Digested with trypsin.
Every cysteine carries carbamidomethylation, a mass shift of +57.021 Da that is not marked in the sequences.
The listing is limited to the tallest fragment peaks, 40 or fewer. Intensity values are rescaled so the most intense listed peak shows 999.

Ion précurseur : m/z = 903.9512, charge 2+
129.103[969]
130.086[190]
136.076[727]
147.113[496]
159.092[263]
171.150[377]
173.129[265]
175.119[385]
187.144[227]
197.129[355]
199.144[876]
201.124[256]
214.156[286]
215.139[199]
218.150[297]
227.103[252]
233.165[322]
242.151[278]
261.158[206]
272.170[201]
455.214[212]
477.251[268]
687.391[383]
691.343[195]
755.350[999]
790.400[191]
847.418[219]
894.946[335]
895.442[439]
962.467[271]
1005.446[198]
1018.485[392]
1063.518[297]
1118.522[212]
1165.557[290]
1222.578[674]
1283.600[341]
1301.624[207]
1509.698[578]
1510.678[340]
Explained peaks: 147.113: y1 +K, 261.158: y2 +N, 691.343: y6, 962.467: y9 +GDV, 1063.518: y10 +T, 1283.600: y12 +GY, 1509.698: y14 +PE, 755.350: y14²⁺, 199.144: b2 +VV, 129.103: y1-H2O, 130.086: y1-NH3, 171.150: a2, 894.946: prec-H2O²⁺, 895.442: prec-NH3²⁺, 197.129: int(VP), 227.103: int(PE), 136.076: imm(Y)
Match: VVVPEGYTGDVMGELNK (confident)
PTMs: none; Elemental formula: C79H127N19O27S; Precursor mass error: +0.5 ppm; Matched intensity: 55%; Cleavages seen: 8 of 16; Measured neutral mass: 1805.888 Da; Residues whose order the peaks leave open: P4-E5, G6-Y7, G9-V11, M12-L15